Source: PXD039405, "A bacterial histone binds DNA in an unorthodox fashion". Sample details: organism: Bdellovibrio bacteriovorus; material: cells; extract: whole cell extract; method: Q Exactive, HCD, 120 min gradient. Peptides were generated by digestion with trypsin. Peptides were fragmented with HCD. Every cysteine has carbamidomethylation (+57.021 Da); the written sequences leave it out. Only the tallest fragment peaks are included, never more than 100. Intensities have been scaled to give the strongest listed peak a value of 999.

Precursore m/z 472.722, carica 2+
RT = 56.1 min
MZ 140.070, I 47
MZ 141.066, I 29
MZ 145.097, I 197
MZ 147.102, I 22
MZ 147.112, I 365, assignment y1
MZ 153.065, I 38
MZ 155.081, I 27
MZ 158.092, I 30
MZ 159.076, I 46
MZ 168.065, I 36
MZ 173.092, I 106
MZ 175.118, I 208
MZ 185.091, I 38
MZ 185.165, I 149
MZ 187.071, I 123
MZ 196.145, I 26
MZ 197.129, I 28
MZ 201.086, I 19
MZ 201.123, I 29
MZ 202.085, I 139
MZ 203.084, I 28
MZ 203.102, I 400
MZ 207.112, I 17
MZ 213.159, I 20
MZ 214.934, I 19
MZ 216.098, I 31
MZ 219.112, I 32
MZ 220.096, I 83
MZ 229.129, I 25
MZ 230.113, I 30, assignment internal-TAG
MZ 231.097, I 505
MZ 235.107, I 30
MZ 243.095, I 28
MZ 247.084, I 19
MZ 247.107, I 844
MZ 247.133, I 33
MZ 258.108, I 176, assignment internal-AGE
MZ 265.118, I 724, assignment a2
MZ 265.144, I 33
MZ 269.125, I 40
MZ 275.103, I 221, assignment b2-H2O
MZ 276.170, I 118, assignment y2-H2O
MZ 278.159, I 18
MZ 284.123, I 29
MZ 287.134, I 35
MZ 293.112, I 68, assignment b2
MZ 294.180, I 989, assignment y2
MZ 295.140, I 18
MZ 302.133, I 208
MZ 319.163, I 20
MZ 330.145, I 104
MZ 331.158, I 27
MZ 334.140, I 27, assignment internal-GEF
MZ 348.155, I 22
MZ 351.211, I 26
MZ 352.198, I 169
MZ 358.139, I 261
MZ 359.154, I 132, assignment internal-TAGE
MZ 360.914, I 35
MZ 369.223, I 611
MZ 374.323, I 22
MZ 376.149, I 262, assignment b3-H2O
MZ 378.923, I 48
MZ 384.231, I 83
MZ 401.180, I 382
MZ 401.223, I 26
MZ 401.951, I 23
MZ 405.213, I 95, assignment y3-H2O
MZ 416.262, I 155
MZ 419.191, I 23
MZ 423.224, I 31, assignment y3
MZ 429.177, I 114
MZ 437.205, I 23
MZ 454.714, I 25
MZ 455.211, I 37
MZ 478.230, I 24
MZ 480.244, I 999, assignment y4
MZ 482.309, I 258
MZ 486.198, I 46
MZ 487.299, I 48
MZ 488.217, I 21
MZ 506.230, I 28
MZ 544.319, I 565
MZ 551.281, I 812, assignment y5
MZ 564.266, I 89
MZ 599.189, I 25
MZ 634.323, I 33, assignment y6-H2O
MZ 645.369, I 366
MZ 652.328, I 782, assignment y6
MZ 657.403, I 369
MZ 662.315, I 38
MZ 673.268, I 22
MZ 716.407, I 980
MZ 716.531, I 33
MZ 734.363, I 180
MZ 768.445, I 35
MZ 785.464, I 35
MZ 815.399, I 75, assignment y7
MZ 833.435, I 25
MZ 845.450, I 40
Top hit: EYTAGEFK
How sure: 99%
PTMs: none
Chemical formula: C43H61N9O15
Theoretical neutral mass: 943.4287 Da
Share of listed intensity explained: 39%
Backbone bonds with an ion: 7 of 7
Protein: Protease SohB (B9G79_08230, A0A1Z3N7V7)
Residues: 212-219
Taxon: Bdellovibrio bacteriovorus
Precursor neutral mass: 943.429 Da